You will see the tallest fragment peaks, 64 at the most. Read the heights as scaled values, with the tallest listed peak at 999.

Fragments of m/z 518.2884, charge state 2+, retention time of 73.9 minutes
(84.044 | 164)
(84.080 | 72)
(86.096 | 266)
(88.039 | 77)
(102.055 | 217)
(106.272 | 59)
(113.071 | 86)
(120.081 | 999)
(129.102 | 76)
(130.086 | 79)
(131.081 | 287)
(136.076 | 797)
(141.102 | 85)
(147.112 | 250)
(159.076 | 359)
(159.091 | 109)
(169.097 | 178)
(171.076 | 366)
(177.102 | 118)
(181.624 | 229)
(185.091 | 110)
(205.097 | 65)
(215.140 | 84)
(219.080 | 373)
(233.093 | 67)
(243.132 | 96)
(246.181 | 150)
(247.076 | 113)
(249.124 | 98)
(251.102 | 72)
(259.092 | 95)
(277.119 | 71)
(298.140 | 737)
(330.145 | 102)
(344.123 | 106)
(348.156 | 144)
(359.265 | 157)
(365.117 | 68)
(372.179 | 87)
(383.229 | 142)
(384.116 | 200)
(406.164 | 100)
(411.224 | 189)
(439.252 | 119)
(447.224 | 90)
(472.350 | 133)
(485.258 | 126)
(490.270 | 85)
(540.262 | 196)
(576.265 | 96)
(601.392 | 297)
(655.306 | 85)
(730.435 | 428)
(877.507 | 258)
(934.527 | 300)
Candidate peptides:
1. TGFEEILVK (99%)
PTMs: none
Monoisotopic mass: 1034.5648 Da
Intensity explained: 47%
Bonds covered: 8 of 8
Measured neutral mass: 1034.562 Da
Order not fixed by the main ion series: none
Fragment matches: 147.112 y1 | 246.181 y2 | 359.265 y3 | 472.350 y4 | 601.392 y5 | 730.435 y6 | 877.507 y7 | 439.252 y7++ | 934.527 y8 | 159.076 b2 | 129.102 y1-H2O | 130.086 y1-NH3 | 131.081 a2 | 372.179 internal EEI | 406.164 internal FEE | 485.258 internal EEIL | 84.044 immonium E-H2O | 84.080 immonium K-NH3 | 86.096 immonium L/I | 102.055 immonium E | 120.081 immonium F

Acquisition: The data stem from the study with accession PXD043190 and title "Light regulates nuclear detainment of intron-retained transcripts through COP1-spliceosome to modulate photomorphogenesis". Sampled organism(s): Arabidopsis thaliana. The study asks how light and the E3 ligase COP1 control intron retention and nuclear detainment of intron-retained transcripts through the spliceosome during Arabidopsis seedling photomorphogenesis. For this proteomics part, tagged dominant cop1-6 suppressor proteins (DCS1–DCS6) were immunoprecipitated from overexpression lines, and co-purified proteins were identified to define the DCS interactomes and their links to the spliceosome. The sample: genotype: DCS2 overexpression (YFP tag); treatment: immunoprecipitation bait DCS2 (YFP tag). The digest was prepared with trypsin. Acquisition details: instrument Orbitrap Fusion, fragmentation HCD.